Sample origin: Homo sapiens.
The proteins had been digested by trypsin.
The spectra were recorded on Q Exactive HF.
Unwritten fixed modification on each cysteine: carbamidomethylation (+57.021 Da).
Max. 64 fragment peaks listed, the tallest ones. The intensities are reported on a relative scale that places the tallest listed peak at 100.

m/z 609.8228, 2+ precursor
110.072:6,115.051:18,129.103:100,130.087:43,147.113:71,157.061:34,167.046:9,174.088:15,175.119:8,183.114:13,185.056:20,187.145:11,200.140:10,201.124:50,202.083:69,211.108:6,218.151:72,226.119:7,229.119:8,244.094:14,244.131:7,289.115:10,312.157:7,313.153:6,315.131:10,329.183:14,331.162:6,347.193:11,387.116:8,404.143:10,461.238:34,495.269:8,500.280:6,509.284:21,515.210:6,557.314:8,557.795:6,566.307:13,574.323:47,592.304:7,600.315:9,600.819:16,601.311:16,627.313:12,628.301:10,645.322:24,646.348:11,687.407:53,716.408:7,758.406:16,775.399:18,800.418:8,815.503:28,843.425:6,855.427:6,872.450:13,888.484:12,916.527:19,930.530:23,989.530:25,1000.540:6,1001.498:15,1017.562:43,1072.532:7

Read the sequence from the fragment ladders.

Precursor m/z 609.8228, charge 2+, neutral mass 1217.631 Da.

Reading from the C-terminal end, the y series starts at water plus a proton (19.018):
y1 147.113: +128.095 = K
y2 218.151: +71.038 = A
y3 347.193: +129.042 = E
y4 461.238: +114.045 = N
y5 574.323: +113.085 = L/I
y6 687.407: +113.084 = L/I
y7 815.503: +128.096 = K
y8 930.530: +115.027 = D
y9 1017.562: +87.032 = S
Remainder from the last y ion to MH+: 201.08 = a gap, perhaps N + S

From a start of one proton (1.007), the b ions read from the N-terminal end:
b2 202.083: +201.076 = a gap, perhaps N + S
b3 289.115: +87.032 = S
b4 404.143: +115.028 = D
b6 645.322: +241.179 = a gap, perhaps K + L/I
b7 758.406: +113.084 = L/I
b8 872.450: +114.044 = N
b9 1001.498: +129.048 = E
b10 1072.532: +71.034 = A
MH+ less water exceeds the last b ion by 128.10, corresponding to K

The steps fix (201.076 Da)SDKLLNEAK, where a mass stands for residues that they leave open. L stands for leucine or isoleucine, which have the same mass.

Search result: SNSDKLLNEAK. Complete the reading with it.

201.076 = SN (calculated 201.075)
Whole peptide: calculated 1217.625 Da, measured 1217.631.

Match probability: 99%
Fragment assignments: 147.113 y(1); 218.151 y(2); 347.193 y(3); 461.238 y(4); 574.323 y(5); 687.407 y(6); 815.503 y(7); 930.530 y(8); 1017.562 y(9); 509.284 y(9)^2+; 566.307 y(10)^2+; 202.083 b(2); 289.115 b(3); 404.143 b(4); 645.322 b(6); 758.406 b(7); 872.450 b(8); 1001.498 b(9); 1072.532 b(10); 129.103 y(1)-H2O; 130.087 y(1)-NH3; 200.140 y(2)-H2O; 201.124 y(2)-NH3; 329.183 y(3)-H2O; 1000.540 y(9)-NH3; 500.280 y(9)-H2O^2+; 557.795 y(10)-NH3^2+; 185.056 b(2)-NH3; 387.116 b(4)-NH3; 515.210 b(5)-NH3; 627.313 b(6)-H2O; 628.301 b(6)-NH3; 855.427 b(8)-NH3; 174.088 a(2); 600.819 precursor-H2O^2+; 601.311 precursor-NH3^2+; 244.094 internal NE; 244.131 internal DK; 313.153 internal SDK-H2O; 315.131 internal NEA; 331.162 internal SDK